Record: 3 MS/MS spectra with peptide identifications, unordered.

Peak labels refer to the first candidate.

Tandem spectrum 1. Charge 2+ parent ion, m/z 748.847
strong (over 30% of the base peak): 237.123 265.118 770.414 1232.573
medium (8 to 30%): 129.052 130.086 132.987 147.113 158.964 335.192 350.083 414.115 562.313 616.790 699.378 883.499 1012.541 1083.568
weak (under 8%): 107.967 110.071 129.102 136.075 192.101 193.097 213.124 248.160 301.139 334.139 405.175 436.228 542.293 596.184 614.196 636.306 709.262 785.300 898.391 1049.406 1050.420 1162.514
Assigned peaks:
- a2, 237.123
- b2, 265.118
- y11, 1232.573
- y7, 770.414
- y8, 883.499
- y11(2+), 616.790
- y6, 699.378
- y9, 1012.541
- b3, 414.115
- y10, 1083.568
- y5, 562.313
- y3, 335.192
- int C[+45.9877]AE, 350.083
- y1, 147.113
- y1-17, 130.086
- y2, 248.160
- imm Y, 136.075
- y1-18, 129.102
- b5, 614.196
- y10(2+), 542.293
- int IAHN, 436.228
- b5-18, 596.184
- b6-18, 709.262
- imm H, 110.071
Best candidate: TYC[+45.9877]AEIAHNISTK - 90%

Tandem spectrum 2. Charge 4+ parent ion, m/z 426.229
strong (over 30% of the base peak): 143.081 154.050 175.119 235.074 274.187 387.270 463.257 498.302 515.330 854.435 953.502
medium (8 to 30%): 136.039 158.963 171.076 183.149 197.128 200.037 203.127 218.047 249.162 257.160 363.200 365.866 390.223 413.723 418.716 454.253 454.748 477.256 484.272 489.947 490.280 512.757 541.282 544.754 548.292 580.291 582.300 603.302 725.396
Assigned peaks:
- y3, 387.270
- y4-17, 498.302
- y1, 175.119
- y2, 274.187
- y4, 515.330
- b2, 235.074
- b2-64, 171.076
- y2-17, 257.160
- int PIRKDD, 725.396
- b9(2+), 544.754
- y12(3+) isotope, 490.280
- y12(3+), 489.947
Best candidate: SM[+15.9949]PIRKDDEVQIVR - 90%
Modified residues: oxidation on M2
Theoretical neutral mass: 1700.8880 Da
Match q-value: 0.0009

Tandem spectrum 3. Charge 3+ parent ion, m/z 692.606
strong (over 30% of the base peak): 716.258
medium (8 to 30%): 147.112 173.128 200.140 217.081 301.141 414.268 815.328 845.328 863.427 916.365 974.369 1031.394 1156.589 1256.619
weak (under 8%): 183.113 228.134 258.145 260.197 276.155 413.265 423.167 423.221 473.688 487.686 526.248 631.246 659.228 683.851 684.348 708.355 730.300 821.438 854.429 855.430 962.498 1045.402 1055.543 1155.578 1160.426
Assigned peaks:
- y6, 716.258
- b9, 974.369
- y7, 815.328
- b8, 845.328
- y1, 147.112
- y9, 1031.394
- int DT, 217.081
- y8, 916.365
- b10, 1045.402
- b11, 1160.426
- b7, 730.300
- b9(2+), 487.686
- b12(2+), 631.246
- int EK, 258.145
- y2, 260.197
- b8(2+), 423.167
- y5, 659.228
Best candidate: AGNEKDDDEADTVGC[+45.9877]C[+45.9877]TLK - 90%

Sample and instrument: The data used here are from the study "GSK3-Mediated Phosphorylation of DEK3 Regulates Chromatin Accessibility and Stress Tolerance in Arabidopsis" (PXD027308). This sample is of Arabidopsis thaliana origin. The digestion used trypsin. Peptides were fragmented with HCD and the spectra were recorded on Q Exactive.